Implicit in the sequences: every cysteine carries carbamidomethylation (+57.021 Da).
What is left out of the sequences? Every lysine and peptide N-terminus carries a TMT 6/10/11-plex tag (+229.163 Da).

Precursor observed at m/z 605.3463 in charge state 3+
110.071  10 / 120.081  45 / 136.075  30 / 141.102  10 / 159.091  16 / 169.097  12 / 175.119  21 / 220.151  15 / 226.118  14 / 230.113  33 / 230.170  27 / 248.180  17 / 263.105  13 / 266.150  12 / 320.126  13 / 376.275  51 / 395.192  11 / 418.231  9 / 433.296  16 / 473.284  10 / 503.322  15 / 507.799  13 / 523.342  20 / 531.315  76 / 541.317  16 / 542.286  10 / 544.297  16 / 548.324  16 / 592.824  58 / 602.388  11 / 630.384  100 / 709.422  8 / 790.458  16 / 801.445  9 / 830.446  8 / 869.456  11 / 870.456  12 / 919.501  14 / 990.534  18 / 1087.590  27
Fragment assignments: {"175.119": "y1+", "473.284": "y4+", "790.458": "y7+", "919.501": "y8+", "990.534": "y9+", "1087.590": "y10+", "544.297": "y10++", "592.824": "y11++", "418.231": "b2+", "531.315": "b3+", "630.384": "b4+", "709.422": "b5-H2O+", "503.322": "a3+", "602.388": "a4+", "141.102": "internal-PA-CO", "169.097": "internal-PA", "266.150": "internal-PPA", "395.192": "internal-PPAE", "120.081": "imm. F", "230.170": "intact tag"}
Ranked matches:
1. MGLVPPAEGFLQGLR | 99%
Chemical formula: C80[13C]4H137N20[15N]O21S
Precursor error: +2.6 ppm
Protein's organism: Oceanidesulfovibrio marinus
Measured neutral mass: 1813.017 Da
Cleavage: one end was not made by the enzyme
Order not fixed by the main ion series: M1-G2, G9-L11, Q12-L14

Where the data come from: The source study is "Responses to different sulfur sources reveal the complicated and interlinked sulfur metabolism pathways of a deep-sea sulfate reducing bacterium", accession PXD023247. The biological source of the sample is Oceanidesulfovibrio marinus. Conditions of this sample: run type: fraction series; strain: CS1; material: cells. The sample was digested using trypsin. Acquired on Q Exactive Plus with HCD.